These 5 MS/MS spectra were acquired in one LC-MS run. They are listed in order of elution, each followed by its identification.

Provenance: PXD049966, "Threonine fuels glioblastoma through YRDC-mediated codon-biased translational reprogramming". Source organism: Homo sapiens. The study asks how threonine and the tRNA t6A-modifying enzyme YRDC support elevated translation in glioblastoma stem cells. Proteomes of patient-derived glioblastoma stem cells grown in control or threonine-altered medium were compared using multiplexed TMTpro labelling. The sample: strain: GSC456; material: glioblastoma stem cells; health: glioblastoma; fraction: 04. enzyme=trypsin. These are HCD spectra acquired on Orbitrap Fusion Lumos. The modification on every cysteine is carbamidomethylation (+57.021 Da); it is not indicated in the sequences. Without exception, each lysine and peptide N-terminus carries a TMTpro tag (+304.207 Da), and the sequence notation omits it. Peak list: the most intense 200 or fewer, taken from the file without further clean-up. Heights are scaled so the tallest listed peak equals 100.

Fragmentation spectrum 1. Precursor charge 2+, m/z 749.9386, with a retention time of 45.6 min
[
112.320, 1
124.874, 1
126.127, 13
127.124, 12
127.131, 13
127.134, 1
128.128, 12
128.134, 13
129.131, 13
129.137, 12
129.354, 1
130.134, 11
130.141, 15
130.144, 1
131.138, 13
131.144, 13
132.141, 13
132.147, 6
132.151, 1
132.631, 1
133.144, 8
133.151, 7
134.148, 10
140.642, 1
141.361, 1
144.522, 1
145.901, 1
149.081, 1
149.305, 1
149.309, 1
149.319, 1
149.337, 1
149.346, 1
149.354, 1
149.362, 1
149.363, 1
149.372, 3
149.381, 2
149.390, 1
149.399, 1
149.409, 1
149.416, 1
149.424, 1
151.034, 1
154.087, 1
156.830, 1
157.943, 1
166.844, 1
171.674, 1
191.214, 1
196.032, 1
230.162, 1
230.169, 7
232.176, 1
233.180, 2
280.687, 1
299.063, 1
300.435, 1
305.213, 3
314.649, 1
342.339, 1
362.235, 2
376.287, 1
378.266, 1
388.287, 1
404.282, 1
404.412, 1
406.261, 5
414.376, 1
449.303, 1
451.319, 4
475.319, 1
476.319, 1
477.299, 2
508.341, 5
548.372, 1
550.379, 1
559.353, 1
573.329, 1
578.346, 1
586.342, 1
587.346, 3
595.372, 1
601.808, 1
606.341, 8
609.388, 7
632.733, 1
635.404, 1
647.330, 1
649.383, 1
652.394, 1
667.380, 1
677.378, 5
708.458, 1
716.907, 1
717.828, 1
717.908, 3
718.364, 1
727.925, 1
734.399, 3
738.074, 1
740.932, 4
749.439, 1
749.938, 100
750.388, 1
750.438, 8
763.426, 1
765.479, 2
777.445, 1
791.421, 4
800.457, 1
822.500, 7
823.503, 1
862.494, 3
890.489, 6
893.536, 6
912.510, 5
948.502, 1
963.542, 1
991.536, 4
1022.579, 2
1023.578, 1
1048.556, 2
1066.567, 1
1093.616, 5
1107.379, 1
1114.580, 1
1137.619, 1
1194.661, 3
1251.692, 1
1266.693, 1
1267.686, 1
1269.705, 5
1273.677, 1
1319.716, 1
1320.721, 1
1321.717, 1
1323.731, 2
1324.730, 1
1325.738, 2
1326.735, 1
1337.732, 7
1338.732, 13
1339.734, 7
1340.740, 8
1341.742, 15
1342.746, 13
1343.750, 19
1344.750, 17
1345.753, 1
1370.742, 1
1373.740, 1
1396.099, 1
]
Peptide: TAEAGGVTGK
Conf.: high
Elemental formula: C52[13C]14H113N13[15N]4O21
Precursor mass error: -1.4 ppm
Share of listed intensity explained: 67%
Fragment matches: {"126.127": "reporter", "127.124": "reporter", "127.131": "reporter", "127.134": "reporter", "128.128": "reporter", "128.134": "reporter", "129.131": "reporter", "129.137": "reporter", "130.134": "reporter", "130.141": "reporter", "130.144": "reporter", "131.138": "reporter", "131.144": "reporter", "132.141": "reporter", "132.147": "reporter", "132.151": "reporter", "133.144": "reporter", "133.151": "reporter", "134.148": "reporter", "305.213": "intact tag", "378.266": "a1", "406.261": "b1", "449.303": "a2", "451.319": "y1", "477.299": "b2", "508.341": "y2", "578.346": "a3", "606.341": "b3", "609.388": "y3", "649.383": "a4", "677.378": "b4", "708.458": "y4", "734.399": "b5", "740.932": "parent-H2O++", "749.938": "parent++", "750.438": "parent++ isotope", "763.426": "a6", "765.479": "y5", "791.421": "b6", "822.500": "y6", "823.503": "y6 isotope", "862.494": "a7", "890.489": "b7", "893.536": "y7", "963.542": "a8", "991.536": "b8", "1022.579": "y8", "1023.578": "y8 isotope", "1048.556": "b9", "1093.616": "y9"}

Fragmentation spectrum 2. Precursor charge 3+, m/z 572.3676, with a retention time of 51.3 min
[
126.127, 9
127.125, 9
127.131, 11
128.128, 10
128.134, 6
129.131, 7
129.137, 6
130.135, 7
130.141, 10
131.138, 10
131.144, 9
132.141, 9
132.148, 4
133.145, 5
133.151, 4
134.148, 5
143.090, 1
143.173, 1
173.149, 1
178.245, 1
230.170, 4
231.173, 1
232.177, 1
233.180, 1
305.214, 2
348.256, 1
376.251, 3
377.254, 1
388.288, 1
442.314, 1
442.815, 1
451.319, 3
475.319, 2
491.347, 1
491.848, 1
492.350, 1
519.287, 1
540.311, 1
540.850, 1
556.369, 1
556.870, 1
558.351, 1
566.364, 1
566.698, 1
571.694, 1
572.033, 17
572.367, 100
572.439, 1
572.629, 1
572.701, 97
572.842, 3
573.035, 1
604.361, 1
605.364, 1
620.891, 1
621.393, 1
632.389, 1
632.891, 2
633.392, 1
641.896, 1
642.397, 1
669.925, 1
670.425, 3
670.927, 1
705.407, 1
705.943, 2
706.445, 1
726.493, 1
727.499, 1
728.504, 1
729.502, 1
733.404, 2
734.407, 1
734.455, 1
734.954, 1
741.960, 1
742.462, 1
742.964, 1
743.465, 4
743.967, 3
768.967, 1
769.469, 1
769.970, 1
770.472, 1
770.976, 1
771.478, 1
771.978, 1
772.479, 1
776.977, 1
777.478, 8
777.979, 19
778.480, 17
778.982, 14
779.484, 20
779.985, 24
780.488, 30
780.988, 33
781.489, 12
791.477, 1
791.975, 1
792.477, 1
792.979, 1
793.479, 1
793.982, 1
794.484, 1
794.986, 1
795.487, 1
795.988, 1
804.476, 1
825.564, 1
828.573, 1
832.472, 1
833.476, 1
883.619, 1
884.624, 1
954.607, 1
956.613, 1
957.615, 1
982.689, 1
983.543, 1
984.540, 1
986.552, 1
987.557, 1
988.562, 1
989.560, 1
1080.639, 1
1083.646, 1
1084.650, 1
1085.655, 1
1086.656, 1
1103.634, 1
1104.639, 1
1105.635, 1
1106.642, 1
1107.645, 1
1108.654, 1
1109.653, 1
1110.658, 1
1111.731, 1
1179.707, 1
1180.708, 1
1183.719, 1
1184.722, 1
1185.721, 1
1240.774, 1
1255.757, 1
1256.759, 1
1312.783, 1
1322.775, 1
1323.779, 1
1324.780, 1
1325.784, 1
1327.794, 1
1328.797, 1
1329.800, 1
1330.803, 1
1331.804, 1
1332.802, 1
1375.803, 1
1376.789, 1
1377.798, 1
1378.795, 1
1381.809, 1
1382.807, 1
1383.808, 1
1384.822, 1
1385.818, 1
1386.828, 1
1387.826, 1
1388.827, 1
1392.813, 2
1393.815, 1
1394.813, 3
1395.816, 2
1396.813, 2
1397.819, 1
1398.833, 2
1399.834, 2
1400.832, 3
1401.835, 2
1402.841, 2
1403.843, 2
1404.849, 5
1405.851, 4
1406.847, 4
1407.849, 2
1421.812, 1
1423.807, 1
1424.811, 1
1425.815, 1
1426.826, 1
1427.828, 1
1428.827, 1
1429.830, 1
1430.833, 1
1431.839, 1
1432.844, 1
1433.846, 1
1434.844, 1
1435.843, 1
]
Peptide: AVEEVKK
Conf.: fairly high
Elemental formula: C59[13C]21H138N12[15N]6O21
Precursor mass error: -0.1 ppm
Share of listed intensity explained: 53%
Fragment matches: {"126.127": "reporter", "127.125": "reporter", "127.131": "reporter", "128.128": "reporter", "128.134": "reporter", "129.131": "reporter", "129.137": "reporter", "130.135": "reporter", "130.141": "reporter", "131.138": "reporter", "131.144": "reporter", "132.141": "reporter", "132.148": "reporter", "133.145": "reporter", "133.151": "reporter", "134.148": "reporter", "305.214": "intact tag", "348.256": "a1", "376.251": "b1", "377.254": "b1 isotope", "442.314": "y2++", "442.815": "y2++ isotope", "451.319": "y1", "475.319": "b2", "491.848": "y3++", "492.350": "y3++ isotope", "556.369": "y4++", "556.870": "y4++ isotope", "566.364": "parent-H2O+++", "566.698": "parent-H2O+++ isotope", "572.367": "parent+++", "572.701": "parent+++ isotope", "573.035": "parent+++ 2nd isotope", "604.361": "b3", "605.364": "b3 isotope", "620.891": "y5++", "621.393": "y5++ isotope", "632.891": "b6++", "633.392": "b6++ isotope", "670.425": "y6++", "670.927": "y6++ isotope", "705.407": "a4", "733.404": "b4", "734.407": "b4 isotope", "804.476": "a5", "832.472": "b5", "833.476": "b5 isotope", "883.619": "y2", "884.624": "y2 isotope", "982.689": "y3", "1111.731": "y4", "1240.774": "y5"}

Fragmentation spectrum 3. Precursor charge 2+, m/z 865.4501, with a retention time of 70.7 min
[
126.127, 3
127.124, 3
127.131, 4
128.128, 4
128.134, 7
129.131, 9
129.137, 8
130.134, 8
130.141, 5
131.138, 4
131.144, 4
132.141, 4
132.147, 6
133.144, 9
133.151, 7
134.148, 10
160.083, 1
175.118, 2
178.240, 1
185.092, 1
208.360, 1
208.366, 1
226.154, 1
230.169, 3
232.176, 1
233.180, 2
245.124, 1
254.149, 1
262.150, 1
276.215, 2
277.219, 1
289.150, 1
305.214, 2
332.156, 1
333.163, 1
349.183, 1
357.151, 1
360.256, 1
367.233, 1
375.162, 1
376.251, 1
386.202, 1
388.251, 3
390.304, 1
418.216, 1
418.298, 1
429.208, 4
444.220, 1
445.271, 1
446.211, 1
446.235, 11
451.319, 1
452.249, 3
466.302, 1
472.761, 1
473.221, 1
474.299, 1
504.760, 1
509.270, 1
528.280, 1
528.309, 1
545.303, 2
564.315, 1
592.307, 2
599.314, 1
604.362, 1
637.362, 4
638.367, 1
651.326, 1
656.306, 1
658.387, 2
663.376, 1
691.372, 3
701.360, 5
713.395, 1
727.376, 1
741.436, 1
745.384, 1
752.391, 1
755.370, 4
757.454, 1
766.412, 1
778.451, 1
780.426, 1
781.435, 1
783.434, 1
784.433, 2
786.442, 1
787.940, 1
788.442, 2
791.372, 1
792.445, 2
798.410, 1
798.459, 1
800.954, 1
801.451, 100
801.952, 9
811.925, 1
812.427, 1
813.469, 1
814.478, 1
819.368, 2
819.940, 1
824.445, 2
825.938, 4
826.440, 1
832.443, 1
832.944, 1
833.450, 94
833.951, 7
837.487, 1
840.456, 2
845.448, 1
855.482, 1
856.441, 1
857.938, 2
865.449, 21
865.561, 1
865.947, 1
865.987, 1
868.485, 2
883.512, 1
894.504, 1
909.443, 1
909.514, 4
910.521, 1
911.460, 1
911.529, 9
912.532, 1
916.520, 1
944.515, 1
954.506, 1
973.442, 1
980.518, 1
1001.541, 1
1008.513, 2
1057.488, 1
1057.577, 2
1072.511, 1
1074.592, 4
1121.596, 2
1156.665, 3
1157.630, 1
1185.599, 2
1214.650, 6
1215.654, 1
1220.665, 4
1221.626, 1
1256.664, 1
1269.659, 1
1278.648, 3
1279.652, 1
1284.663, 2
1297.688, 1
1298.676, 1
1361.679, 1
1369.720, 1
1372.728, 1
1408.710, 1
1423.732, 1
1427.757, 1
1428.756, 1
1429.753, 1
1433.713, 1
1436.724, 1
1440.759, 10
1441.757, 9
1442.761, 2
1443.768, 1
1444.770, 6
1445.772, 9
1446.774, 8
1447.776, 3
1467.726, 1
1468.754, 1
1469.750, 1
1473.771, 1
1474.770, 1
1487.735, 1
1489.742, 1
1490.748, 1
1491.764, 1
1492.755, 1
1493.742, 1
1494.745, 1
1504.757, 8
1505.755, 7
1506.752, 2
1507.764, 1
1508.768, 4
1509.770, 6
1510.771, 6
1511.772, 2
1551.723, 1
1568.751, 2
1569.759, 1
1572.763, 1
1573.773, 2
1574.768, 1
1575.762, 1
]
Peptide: M[Oxidation]GM[Oxidation]YPGVLVPSSR
Conf.: fairly high
Elemental formula: C69[13C]7H125N17[15N]2O22S2
Precursor mass error: -0.4 ppm
Share of listed intensity explained: 53%
Fragment matches: {"126.127": "reporter", "127.124": "reporter", "127.131": "reporter", "128.128": "reporter", "128.134": "reporter", "129.131": "reporter", "129.137": "reporter", "130.134": "reporter", "130.141": "reporter", "131.138": "reporter", "131.144": "reporter", "132.141": "reporter", "132.147": "reporter", "133.144": "reporter", "133.151": "reporter", "134.148": "reporter", "175.118": "y1", "245.124": "y2-NH3", "262.150": "y2", "305.214": "intact tag", "332.156": "y3-NH3", "349.183": "y3", "429.208": "y4-NH3", "445.271": "b2-CH4SO", "446.235": "y4", "452.249": "b1", "509.270": "b2", "528.280": "y5-NH3", "545.303": "y5", "592.307": "b3-CH4SO", "656.306": "b3", "658.387": "y6", "755.370": "b4-CH4SO", "757.454": "y7", "791.372": "a4", "814.478": "y8", "819.368": "b4", "833.450": "parent-CH4SO++", "833.951": "parent-CH4SO++ isotope", "856.441": "parent-H2O++", "865.449": "parent++", "865.947": "parent++ isotope", "894.504": "y9-NH3", "909.443": "b6-CH4SO", "911.529": "y9", "912.532": "y9 isotope", "973.442": "b6", "1008.513": "b7-CH4SO", "1072.511": "b7", "1074.592": "y10", "1121.596": "b8-CH4SO", "1157.630": "y11-CH4SO", "1185.599": "b8", "1214.650": "y12-CH4SO", "1215.654": "y12-CH4SO isotope", "1220.665": "b9-CH4SO", "1221.626": "y11", "1256.664": "a9", "1278.648": "y12", "1279.652": "y12 isotope", "1284.663": "b9", "1440.759": "a11", "1441.757": "a11 isotope", "1442.761": "a11 2nd isotope", "1443.768": "a11 3rd isotope", "1468.754": "b11", "1469.750": "b11 isotope"}

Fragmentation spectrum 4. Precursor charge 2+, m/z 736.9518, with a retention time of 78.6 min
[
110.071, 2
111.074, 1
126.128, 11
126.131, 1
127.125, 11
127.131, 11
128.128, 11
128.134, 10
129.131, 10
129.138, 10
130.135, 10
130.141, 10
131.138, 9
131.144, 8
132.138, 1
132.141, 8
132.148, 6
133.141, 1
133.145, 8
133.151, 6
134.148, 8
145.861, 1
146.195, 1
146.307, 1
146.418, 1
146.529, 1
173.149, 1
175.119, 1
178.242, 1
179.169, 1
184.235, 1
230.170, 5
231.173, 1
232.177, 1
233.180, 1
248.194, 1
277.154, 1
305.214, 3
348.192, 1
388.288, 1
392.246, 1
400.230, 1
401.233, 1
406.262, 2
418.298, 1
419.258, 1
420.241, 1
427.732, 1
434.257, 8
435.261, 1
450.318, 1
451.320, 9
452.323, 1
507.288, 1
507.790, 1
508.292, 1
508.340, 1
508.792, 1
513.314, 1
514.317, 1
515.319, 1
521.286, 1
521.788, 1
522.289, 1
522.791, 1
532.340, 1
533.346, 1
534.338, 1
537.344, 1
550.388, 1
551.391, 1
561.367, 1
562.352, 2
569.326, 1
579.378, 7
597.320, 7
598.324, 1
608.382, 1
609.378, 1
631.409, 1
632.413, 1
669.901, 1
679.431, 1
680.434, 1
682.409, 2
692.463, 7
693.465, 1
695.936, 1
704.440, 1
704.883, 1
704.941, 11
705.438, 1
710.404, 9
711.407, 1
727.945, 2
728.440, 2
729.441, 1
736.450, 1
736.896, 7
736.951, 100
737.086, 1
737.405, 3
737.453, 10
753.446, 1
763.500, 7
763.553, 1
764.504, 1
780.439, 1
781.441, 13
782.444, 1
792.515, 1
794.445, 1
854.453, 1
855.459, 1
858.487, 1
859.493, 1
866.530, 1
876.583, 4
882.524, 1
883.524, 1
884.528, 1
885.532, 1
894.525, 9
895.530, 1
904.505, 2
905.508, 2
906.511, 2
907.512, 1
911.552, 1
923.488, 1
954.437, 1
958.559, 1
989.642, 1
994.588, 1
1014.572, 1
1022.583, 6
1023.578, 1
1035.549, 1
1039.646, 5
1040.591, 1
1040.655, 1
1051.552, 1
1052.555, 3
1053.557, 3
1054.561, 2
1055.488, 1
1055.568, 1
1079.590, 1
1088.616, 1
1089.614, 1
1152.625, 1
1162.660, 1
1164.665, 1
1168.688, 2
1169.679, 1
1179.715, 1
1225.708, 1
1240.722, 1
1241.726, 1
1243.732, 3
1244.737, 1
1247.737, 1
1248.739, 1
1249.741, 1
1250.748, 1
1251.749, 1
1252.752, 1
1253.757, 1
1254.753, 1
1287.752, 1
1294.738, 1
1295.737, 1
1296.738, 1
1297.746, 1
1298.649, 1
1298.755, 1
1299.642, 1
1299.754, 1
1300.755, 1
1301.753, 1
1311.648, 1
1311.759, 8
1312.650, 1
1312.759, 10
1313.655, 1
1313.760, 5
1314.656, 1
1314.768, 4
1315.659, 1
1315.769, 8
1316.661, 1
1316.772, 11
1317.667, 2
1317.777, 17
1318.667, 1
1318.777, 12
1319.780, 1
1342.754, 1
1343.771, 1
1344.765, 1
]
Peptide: EYLALQK
Conf.: high
Elemental formula: C56[13C]14H115N11[15N]4O18
Precursor mass error: -0.3 ppm
Share of listed intensity explained: 66%
Fragment matches: {"126.128": "reporter", "126.131": "reporter", "127.125": "reporter", "127.131": "reporter", "128.128": "reporter", "128.134": "reporter", "129.131": "reporter", "129.138": "reporter", "130.135": "reporter", "130.141": "reporter", "131.138": "reporter", "131.144": "reporter", "132.138": "reporter", "132.141": "reporter", "132.148": "reporter", "133.141": "reporter", "133.145": "reporter", "133.151": "reporter", "134.148": "reporter", "277.154": "int YL", "305.214": "intact tag", "348.192": "int YLA", "406.262": "a1", "434.257": "b1", "435.261": "b1 isotope", "451.320": "y1", "452.323": "y1 isotope", "561.367": "y2-H2O", "562.352": "y2-NH3", "569.326": "a2", "579.378": "y2", "597.320": "b2", "598.324": "b2 isotope", "682.409": "a3", "692.463": "y3", "693.465": "y3 isotope", "710.404": "b3", "711.407": "b3 isotope", "727.945": "parent-H2O++", "728.440": "parent-NH3++", "736.951": "parent++", "737.453": "parent++ isotope", "753.446": "a4", "763.500": "y4", "764.504": "y4 isotope", "781.441": "b4", "782.444": "b4 isotope", "866.530": "a5", "876.583": "y5", "894.525": "b5", "895.530": "b5 isotope", "994.588": "a6", "1022.583": "b6", "1023.578": "b6 isotope", "1039.646": "y6", "1040.655": "y6 isotope"}

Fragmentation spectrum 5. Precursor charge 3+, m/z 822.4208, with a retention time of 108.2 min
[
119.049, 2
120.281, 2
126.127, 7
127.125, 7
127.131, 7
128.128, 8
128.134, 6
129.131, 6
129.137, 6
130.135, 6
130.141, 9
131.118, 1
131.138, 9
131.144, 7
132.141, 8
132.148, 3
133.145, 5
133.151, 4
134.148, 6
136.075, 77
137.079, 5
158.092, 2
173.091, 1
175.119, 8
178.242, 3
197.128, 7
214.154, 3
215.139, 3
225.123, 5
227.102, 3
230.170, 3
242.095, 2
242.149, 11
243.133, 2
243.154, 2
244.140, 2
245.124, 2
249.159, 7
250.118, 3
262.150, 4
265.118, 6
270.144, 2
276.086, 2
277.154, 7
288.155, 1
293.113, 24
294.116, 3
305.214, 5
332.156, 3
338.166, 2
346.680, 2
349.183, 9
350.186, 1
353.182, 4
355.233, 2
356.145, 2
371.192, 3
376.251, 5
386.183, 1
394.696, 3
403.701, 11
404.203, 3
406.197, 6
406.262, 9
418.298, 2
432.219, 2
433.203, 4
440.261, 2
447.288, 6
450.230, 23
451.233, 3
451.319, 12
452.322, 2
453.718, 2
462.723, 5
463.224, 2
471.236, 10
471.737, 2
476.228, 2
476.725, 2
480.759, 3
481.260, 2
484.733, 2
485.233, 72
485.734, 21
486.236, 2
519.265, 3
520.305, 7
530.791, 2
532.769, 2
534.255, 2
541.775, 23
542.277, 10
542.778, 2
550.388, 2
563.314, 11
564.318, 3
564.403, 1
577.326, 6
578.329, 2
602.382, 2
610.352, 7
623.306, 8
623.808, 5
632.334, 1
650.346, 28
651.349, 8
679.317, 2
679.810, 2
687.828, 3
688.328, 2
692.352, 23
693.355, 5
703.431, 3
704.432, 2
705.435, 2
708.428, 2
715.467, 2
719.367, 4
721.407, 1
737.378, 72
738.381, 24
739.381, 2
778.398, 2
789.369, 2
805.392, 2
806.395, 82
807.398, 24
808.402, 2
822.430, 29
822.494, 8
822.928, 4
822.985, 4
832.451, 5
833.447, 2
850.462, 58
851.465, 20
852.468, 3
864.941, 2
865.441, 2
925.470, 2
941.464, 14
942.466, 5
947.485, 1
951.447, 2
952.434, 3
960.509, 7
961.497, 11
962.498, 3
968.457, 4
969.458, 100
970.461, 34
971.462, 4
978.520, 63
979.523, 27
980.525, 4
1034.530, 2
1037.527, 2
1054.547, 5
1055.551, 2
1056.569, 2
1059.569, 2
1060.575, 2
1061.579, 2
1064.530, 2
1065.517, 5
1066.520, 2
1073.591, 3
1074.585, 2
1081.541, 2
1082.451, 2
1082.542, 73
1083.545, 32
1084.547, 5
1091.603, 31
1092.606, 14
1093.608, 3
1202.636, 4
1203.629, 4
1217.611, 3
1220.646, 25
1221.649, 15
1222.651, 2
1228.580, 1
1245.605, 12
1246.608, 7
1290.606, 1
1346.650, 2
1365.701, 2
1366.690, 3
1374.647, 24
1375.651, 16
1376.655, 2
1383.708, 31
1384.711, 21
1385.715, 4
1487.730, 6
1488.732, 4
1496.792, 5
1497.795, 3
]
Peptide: TNGDNYLYEIQLSSITSSR
Conf.: high
Elemental formula: C100[13C]7H170N26[15N]2O38
Precursor mass error: -0.0 ppm
Share of listed intensity explained: 80%
Fragment matches: {"126.127": "reporter", "127.125": "reporter", "127.131": "reporter", "128.128": "reporter", "128.134": "reporter", "129.131": "reporter", "129.137": "reporter", "130.135": "reporter", "130.141": "reporter", "131.138": "reporter", "131.144": "reporter", "132.141": "reporter", "132.148": "reporter", "133.145": "reporter", "133.151": "reporter", "134.148": "reporter", "136.075": "imm. Y", "137.079": "imm. Y isotope", "158.092": "y1-NH3", "175.119": "y1", "197.128": "int IT-H2O", "214.154": "int IQ-CO", "215.139": "int IT", "225.123": "int EI-H2O", "242.149": "int IQ", "243.133": "int EI", "243.154": "int IQ isotope", "244.140": "y2-H2O", "245.124": "y2-NH3", "249.159": "int YL-CO", "262.150": "y2", "265.118": "int YE-CO", "270.144": "int LSS-H2O", "277.154": "int YL", "288.155": "int LSS", "293.113": "int YE", "294.116": "int YE isotope", "305.214": "intact tag", "332.156": "y3-NH3", "349.183": "y3", "350.186": "y3 isotope", "353.182": "int EIQ-H2O", "355.233": "int IQL", "371.192": "int EIQ", "406.197": "int LYE", "406.262": "b1", "432.219": "y4-H2O", "433.203": "y4-NH3", "450.230": "y4", "451.233": "y4 isotope", "480.759": "y9-H2O++", "481.260": "y9-H2O++ isotope", "520.305": "b2", "534.255": "int YEIQ", "563.314": "y5", "564.318": "y5 isotope", "577.326": "b3", "578.329": "b3 isotope", "632.334": "y6-H2O", "650.346": "y6", "651.349": "y6 isotope", "692.352": "b4", "693.355": "b4 isotope", "719.367": "y7-H2O", "737.378": "y7", "738.381": "y7 isotope", "739.381": "y7 2nd isotope", "778.398": "a5", "789.369": "b5-NH3", "806.395": "b5", "807.398": "b5 isotope", "808.402": "b5 2nd isotope", "832.451": "y8-H2O", "833.447": "y8-H2O isotope", "850.462": "y8", "851.465": "y8 isotope", "852.468": "y8 2nd isotope", "941.464": "a6", "942.466": "a6 isotope", "951.447": "b6-H2O", "952.434": "b6-NH3", "960.509": "y9-H2O", "961.497": "y9-NH3", "962.498": "y9-NH3 isotope", "969.458": "b6", "970.461": "b6 isotope", "971.462": "b6 2nd isotope", "978.520": "y9", "979.523": "y9 isotope", "980.525": "y9 2nd isotope", "1054.547": "a7", "1055.551": "a7 isotope", "1064.530": "b7-H2O", "1065.517": "b7-NH3", "1066.520": "b7-NH3 isotope", "1073.591": "y10-H2O", "1074.585": "y10-H2O isotope", "1082.542": "b7", "1083.545": "b7 isotope", "1084.547": "b7 2nd isotope", "1091.603": "y10", "1092.606": "y10 isotope", "1093.608": "y10 2nd isotope", "1202.636": "y11-H2O", "1203.629": "y11-H2O isotope", "1217.611": "a8", "1220.646": "y11", "1221.649": "y11 isotope", "1222.651": "y11 2nd isotope", "1228.580": "b8-NH3", "1245.605": "b8", "1246.608": "b8 isotope", "1346.650": "a9", "1365.701": "y12-H2O", "1366.690": "y12-NH3", "1374.647": "b9", "1375.651": "b9 isotope", "1376.655": "b9 2nd isotope", "1383.708": "y12", "1384.711": "y12 isotope", "1385.715": "y12 2nd isotope", "1487.730": "b10", "1488.732": "b10 isotope", "1496.792": "y13", "1497.795": "y13 isotope"}